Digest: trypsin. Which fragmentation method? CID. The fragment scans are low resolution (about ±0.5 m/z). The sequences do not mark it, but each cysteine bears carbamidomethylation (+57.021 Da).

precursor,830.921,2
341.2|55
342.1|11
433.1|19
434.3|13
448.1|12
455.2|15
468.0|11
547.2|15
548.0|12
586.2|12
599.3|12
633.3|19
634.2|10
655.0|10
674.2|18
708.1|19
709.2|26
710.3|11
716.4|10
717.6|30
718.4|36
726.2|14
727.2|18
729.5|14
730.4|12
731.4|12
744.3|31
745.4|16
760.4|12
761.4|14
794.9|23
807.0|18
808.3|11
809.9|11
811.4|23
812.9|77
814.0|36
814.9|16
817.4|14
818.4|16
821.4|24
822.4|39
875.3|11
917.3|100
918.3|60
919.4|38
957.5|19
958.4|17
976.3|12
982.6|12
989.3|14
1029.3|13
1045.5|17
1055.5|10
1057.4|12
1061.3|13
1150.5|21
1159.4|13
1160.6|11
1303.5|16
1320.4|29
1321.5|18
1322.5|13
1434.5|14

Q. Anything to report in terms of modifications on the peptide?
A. None to report.

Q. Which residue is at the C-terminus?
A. Lysine, i.e. K.

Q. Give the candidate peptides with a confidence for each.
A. LLSSTNQPSFMNPPK
Match confidence: confident

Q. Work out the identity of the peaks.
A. y8 at 917.3 | y8 iso1 at 918.3 | y3 at 341.2 | b7 at 744.3 | b12 at 1320.4 | b7-NH3 at 727.2 | b12 iso1 at 1321.5 | y12^2 at 674.2 | y9 at 1045.5 | b7 iso1 at 745.4 | b12-NH3 at 1303.5 | y4 at 455.2 | y13 at 1434.5 | b7-H2O at 726.2 | y10 at 1159.4 | y5 at 586.2 | b10-H2O at 1057.4 | b6-NH3 at 599.3